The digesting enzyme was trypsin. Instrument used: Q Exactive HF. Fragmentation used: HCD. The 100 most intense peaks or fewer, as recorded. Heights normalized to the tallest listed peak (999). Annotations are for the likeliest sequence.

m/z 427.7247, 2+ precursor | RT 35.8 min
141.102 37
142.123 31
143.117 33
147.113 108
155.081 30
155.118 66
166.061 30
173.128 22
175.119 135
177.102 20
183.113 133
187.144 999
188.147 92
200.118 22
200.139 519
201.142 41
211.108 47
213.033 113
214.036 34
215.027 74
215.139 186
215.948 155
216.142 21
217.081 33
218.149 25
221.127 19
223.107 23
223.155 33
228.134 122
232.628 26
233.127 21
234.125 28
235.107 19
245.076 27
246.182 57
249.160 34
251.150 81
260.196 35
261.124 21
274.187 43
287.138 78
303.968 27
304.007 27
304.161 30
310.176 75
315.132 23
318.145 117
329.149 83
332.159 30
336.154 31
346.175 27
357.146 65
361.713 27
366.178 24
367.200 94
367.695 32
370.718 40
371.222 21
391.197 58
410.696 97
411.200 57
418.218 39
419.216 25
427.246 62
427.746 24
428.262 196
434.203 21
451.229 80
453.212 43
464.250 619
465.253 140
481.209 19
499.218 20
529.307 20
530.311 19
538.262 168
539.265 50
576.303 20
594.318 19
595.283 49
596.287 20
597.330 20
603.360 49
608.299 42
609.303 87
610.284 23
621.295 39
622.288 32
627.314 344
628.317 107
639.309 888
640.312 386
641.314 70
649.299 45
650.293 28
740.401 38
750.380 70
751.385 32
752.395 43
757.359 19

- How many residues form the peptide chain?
  Its length is 7 residues.

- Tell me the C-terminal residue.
  K (lysine).

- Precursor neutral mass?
  (m/z − 1.00728) × 2 = 853.435 Da.

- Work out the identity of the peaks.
  147.113: y1, 200.139: a2, 201.142: a2 M+1, 211.108: b2-NH3, 228.134: b2, 232.628: y4²⁺, 310.176: y2, 318.145: internal-YPG, 367.200: y3, 391.197: b3, 464.250: y4, 465.253: y4 M+1, 481.209: internal-YPGY, 610.284: y5-NH3, 627.314: y5, 628.317: y5 M+1, 740.401: y6

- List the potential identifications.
  NLYPGYK
ID confidence: 0.99
Other contenders: none

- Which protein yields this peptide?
  Guanine deaminase (GDA, A0AAA9S969), residues 253 to 259.

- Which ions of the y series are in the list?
  y1, y2, y3, y4, y5 and y6.

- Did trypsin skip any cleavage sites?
  None were missed.

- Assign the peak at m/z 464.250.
  Ion y4 is the peak at m/z 464.250: the last 4 residues (PGYK), charge 1+.